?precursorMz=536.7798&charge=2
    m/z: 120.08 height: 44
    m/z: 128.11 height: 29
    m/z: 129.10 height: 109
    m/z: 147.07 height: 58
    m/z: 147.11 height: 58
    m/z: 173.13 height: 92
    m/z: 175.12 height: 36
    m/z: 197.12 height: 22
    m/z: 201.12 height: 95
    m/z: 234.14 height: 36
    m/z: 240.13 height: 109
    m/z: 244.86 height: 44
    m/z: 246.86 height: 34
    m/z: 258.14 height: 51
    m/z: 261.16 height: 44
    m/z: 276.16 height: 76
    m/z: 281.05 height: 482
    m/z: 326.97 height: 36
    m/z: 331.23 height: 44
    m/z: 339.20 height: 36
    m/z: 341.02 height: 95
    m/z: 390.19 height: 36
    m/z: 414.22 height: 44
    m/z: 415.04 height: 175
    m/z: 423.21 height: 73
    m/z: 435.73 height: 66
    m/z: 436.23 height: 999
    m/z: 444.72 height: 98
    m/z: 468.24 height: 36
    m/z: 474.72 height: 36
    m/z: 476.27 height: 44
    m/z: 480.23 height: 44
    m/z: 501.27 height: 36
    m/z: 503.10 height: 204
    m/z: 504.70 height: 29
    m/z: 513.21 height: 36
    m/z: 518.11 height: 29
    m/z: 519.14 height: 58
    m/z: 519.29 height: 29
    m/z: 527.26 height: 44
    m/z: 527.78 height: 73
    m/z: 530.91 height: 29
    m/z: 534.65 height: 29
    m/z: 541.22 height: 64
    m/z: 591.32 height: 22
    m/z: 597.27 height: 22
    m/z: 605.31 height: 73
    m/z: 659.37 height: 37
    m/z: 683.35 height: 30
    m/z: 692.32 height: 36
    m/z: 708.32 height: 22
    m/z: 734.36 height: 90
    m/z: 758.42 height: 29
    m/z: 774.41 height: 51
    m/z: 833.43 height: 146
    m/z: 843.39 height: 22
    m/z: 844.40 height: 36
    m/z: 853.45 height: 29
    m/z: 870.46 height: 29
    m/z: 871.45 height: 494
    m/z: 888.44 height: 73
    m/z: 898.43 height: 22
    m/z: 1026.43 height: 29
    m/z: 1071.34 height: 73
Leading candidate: (-17.03)-QKVEEELSK
ID confidence: 0.90
Competing matches: none
Formula: C46H77N11O18
Calculated monoisotopic mass: 1071.5448 Da
Mass error: +0.2 ppm
Intensity explained: 16%
Backbone bonds with an ion: 6 of 8
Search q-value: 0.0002
Neutral mass: 1071.545 Da
Fragment assignments: 147.11 [y1], 234.14 [y2], 476.27 [y4], 605.31 [y5], 734.36 [y6], 833.43 [y7], 240.13 [b2], 339.20 [b3], 468.24 [b4], 129.10 [y1-H2O], 708.32 [b6-H2O], 527.78 [prec-H2O++]

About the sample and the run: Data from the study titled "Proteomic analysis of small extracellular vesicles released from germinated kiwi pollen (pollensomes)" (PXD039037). The material is from Actinidia chinensis. Sample details: material: extracellular vesicles from pollen; treatment: germinated pollen; medium: germination medium (10% sucrose, boric acid, calcium nitrate). Protease: trypsin. Acquisition instrument: TripleTOF 6600.